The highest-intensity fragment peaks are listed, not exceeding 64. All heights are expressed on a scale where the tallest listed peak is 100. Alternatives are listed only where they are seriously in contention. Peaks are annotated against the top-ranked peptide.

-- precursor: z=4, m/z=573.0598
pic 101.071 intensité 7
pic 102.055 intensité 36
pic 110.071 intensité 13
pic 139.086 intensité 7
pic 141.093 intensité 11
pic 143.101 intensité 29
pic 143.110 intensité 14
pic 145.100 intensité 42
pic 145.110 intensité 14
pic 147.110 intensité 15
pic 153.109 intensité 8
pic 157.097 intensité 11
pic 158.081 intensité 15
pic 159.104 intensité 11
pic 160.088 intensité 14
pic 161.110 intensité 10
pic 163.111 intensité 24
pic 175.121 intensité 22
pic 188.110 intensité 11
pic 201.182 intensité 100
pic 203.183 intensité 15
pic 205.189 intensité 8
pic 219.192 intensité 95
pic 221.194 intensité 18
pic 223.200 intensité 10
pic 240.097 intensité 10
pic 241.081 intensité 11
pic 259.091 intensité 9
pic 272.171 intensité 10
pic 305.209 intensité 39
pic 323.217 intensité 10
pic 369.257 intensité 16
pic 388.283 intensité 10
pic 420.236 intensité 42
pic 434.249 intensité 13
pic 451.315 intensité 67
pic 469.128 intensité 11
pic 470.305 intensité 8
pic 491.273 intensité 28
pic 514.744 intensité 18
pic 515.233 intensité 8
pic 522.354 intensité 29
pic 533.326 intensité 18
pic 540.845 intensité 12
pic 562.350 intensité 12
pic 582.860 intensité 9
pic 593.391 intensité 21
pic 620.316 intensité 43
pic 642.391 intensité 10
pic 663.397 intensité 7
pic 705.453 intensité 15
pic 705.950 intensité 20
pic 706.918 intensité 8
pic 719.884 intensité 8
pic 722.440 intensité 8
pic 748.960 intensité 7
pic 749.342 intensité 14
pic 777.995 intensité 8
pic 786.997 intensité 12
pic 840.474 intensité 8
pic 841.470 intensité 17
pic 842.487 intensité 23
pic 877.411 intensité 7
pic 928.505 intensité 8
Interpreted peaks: 451.315 is y1+ +K[+304.2054] | 522.354 is y2+ +A | 593.391 is y3+ +A | 722.440 is y4+ +E | 642.391 is y6++ +K[+304.2054]E | 706.918 is y7++ +E | 420.236 is b1+ +[+304.2054]-D | 491.273 is b2+ +A | 620.316 is b3+ +E | 877.411 is b5+ +EQ | 719.884 is b7++ +EK[+304.2054] | 101.071 is immonium Q | 102.055 is immonium E | 305.209 is whole tag
Putative peptide: [+304.2054]-DAEEQEK[+304.2054]EEAAK[+304.2054] 99%
Formula: C76[13C]21H161N24[15N]3O35; Calculated mass: 2288.2264 Da; Precursor error: -7.1 ppm; Explained intensity: 30%; Backbone bonds with an ion: 10 of 11; Measured neutral mass: 2288.210 Da

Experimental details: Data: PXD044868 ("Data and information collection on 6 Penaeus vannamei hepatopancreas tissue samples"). Organism of origin: Penaeus vannamei. Experimental condition: material: hepatopancreas; treatment: white spot syndrome virus infection; time: 12 h post infection. The proteins were cleaved with trypsin. The measurements were made on Q Exactive HF.